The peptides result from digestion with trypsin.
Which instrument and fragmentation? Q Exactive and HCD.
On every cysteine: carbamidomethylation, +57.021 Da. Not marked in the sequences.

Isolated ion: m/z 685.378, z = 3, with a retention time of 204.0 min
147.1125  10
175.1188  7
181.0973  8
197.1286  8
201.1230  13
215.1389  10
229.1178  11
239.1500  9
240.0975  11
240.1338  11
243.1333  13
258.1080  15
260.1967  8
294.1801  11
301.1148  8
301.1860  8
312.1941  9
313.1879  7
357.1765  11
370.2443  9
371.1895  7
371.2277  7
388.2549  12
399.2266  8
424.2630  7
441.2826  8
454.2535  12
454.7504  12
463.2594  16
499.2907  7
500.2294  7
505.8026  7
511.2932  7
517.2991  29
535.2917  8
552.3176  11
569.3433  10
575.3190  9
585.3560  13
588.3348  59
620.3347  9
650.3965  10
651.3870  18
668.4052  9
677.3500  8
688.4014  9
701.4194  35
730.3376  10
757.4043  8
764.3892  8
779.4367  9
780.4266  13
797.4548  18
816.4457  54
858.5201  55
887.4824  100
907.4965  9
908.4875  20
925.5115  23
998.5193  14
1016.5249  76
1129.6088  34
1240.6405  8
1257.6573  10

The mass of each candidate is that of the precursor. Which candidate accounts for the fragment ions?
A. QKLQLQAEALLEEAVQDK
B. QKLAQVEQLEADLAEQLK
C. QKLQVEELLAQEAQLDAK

Result: B, QKLAQVEQLEADLAEQLK. The b and y ions that match come to 2 for A, 20 for B and 2 for C.

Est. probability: 99%
Ions assigned: 147.1125 = y1+, 201.1230 = internal VE-CO, 215.1389 = internal LE-CO, 229.1178 = internal VE, 239.1500 = b2-H2O+, 240.0975 = internal EQ-H2O, 240.1338 = b2-NH3+, 243.1333 = internal LE, 258.1080 = internal EQ, 260.1967 = y2+, 313.1879 = internal LAQ, 357.1765 = internal QVE, 370.2443 = b3+, 371.1895 = internal EQL, 371.2277 = y3-NH3+, 388.2549 = y3+, 399.2266 = b7++, 441.2826 = b4+, 454.2535 = b8-H2O++, 454.7504 = b8-NH3++, 463.2594 = b8++, 499.2907 = y4-H2O+, 511.2932 = b9-NH3++, 517.2991 = y4+, 552.3176 = b5-NH3+, 569.3433 = b5+, 575.3190 = b10-H2O++, 588.3348 = y5+, 620.3347 = y11-H2O++, 650.3965 = b6-H2O+, 651.3870 = b6-NH3+, 668.4052 = b6+, 677.3500 = b12++, 701.4194 = y6+, 779.4367 = b7-H2O+, 780.4266 = b7-NH3+, 797.4548 = b7+, 816.4457 = y7+, 887.4824 = y8+, 907.4965 = b8-H2O+, 908.4875 = b8-NH3+, 925.5115 = b8+, 998.5193 = y9-H2O+, 1016.5249 = y9+, 1129.6088 = y10+, 1240.6405 = y11-NH3+, 1257.6573 = y11+